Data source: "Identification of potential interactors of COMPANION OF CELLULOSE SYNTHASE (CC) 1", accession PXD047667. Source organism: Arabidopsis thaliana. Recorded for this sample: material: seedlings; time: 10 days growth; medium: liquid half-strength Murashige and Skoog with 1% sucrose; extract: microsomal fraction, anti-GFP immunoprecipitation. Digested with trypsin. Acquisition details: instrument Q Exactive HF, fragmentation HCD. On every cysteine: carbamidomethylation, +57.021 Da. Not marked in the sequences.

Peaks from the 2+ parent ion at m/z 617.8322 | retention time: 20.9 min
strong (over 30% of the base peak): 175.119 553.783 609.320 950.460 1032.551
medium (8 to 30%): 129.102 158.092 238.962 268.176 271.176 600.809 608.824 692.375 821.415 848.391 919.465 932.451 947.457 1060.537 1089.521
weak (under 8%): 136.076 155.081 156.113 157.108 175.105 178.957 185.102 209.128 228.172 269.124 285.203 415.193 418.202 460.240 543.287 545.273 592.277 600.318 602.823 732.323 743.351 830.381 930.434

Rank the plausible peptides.
* KREEMSSVLR [99%]

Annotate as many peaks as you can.
157.11 is y1-H2O | 158.09 is y1-NH3 | 175.12 is y1 | 268.18 is b2-NH3 | 271.18 is y2-NH3 | 285.20 is b2 | 415.19 is int REE | 543.29 is b4 | 545.27 is y9-NH3(2+) | 553.78 is y9(2+) | 608.82 is prec-H2O(2+) | 609.32 is prec-NH3(2+) | 692.38 is y6 | 743.35 is b6-H2O | 821.42 is y7 | 830.38 is b7-H2O | 848.39 is b7 | 919.47 is a8 | 930.43 is b8-NH3 | 932.45 is y8-H2O | 947.46 is b8 | 950.46 is y8 | 1032.55 is a9 | 1060.54 is b9

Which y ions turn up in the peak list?
y1, y6, y7, y8 and y9.